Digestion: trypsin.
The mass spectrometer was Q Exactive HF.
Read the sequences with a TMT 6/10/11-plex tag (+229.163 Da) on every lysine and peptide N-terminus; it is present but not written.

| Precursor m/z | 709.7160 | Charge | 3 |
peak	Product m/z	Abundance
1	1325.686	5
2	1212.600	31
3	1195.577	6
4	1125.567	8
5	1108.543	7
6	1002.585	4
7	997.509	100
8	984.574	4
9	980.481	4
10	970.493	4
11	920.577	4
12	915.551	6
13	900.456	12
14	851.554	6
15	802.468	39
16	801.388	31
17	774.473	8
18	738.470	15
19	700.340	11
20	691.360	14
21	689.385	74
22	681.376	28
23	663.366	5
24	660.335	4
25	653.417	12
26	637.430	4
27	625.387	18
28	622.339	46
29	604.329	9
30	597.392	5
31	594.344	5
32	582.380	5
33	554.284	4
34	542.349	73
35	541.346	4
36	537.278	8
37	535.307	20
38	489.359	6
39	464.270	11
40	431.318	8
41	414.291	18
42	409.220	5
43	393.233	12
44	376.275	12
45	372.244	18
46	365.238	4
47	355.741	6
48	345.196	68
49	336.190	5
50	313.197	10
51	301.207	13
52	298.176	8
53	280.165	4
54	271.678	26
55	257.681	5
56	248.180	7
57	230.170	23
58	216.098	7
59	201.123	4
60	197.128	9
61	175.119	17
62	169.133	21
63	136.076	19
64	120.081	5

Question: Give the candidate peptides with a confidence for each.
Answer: {"ALQM(ox)LLSQPVTYQAYR": "99%"}

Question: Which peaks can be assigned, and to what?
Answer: y8 997.509; b4 689.385; b3 542.349; b5 802.468; y6 801.388; y10 1212.600; cleaved tag 230.170; PV-CO internal 169.133; Y immonium 136.076; b4-CH4SO 625.387; b2 414.291; y1 175.119; b5-CH4SO 738.470; b1 301.207; y7 900.456; y5 700.340; PV internal 197.128; a5 774.473; PVT internal 298.176; y4 537.278; y9 1125.567; SQ internal 216.098; y9-NH3 1108.543; b6 915.551; b6-CH4SO 851.554; y10-NH3 1195.577; y3 409.220; y11 1325.686; PVT-H2O internal 280.165; y8-NH3 980.481; b7-H2O 984.574; LS internal 201.123; y9-H2O++ 554.284; PVTYQA internal 660.335; b7 1002.585